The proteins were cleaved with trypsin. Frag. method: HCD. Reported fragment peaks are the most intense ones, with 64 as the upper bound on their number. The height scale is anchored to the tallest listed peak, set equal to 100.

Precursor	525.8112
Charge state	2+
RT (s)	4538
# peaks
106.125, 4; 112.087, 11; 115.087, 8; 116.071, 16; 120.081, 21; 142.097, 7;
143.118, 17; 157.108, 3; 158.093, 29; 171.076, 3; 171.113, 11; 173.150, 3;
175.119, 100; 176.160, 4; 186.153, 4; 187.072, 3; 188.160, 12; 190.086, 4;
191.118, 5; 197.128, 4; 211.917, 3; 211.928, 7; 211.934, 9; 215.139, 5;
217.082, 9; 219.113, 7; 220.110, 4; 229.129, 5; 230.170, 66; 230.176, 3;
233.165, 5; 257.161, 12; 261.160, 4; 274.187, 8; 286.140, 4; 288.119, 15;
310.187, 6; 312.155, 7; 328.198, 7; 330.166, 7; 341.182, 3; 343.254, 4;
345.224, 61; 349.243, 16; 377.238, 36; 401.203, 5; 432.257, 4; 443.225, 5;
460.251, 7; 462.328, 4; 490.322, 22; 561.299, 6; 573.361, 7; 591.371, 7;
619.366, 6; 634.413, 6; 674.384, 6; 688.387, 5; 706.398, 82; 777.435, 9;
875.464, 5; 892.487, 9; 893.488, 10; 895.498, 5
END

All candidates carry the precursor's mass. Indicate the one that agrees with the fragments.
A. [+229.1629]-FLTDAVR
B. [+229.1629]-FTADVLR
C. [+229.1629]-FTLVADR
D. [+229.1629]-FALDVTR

It's A: [+229.1629]-FLTDAVR.

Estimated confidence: 0.99
Peaks accounted for: y1 at 175.119 | y2 at 274.187 | y3 at 345.224 | y4 at 460.251 | y5 at 561.299 | y6 at 674.384 | b1 at 377.238 | b2 at 490.322 | b3 at 591.371 | b4 at 706.398 | b5 at 777.435 | y1-H2O at 157.108 | y1-NH3 at 158.093 | y2-NH3 at 257.161 | y3-NH3 at 328.198 | y4-NH3 at 443.225 | b3-H2O at 573.361 | b4-H2O at 688.387 | a1 at 349.243 | a2 at 462.328 | internal AV-CO at 143.118 | internal AV at 171.113 | internal DA at 187.072 | internal LT-H2O at 197.128 | internal LT at 215.139 | internal TD at 217.082 | internal DAV at 286.140 | internal TDA at 288.119 | internal LTD-H2O at 312.155 | internal LTD at 330.166 | internal LTDA at 401.203 | immonium R-NH3 at 112.087 | immonium F at 120.081 | cleaved tag at 230.170